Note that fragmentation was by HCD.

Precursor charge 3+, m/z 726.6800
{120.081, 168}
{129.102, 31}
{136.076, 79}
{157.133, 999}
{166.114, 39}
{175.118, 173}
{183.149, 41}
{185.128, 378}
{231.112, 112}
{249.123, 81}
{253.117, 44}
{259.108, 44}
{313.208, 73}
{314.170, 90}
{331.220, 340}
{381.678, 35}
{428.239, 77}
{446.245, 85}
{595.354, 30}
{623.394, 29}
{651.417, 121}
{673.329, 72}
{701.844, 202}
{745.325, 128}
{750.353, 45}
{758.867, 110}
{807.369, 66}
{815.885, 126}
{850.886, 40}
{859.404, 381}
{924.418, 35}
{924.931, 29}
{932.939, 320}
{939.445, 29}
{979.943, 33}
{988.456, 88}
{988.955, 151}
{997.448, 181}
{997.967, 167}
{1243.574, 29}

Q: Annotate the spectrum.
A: 120.081: immonium F; 157.133: a2; 166.114: y2^2+; 175.118: y1; 185.128: b2; 313.208: y2-18; 314.170: b3; 331.220: y2; 381.678: y7^2+; 428.239: y3-18; 446.245: y3; 673.329: y12^2+; 701.844: y13^2+; 745.325: y7-17; 750.353: y14-17^2+; 758.867: y14^2+; 807.369: y15-17^2+; 815.885: y15^2+; 850.886: y16-17^2+; 859.404: y16^2+; 924.418: y17-17^2+; 932.939: y17^2+; 988.456: y18-18^2+; 988.955: y18-17^2+; 997.448: y18^2+

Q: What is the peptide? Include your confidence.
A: AIEFSNNGGQWLVSGGDDRR (prob. 99%)

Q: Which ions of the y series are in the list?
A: y1, y2, y3, y7, y12, y13, y14, y15, y16, y17 and y18.

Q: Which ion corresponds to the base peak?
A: You are looking at a2 at m/z 157.133, which corresponds to the first 2 residues (AI), charge 1+, minus CO.

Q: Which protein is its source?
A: DDB1- and CUL4-associated factor 5 (DCAF5, Q96JK2), residues 58 to 77.

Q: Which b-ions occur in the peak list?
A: b2 and b3.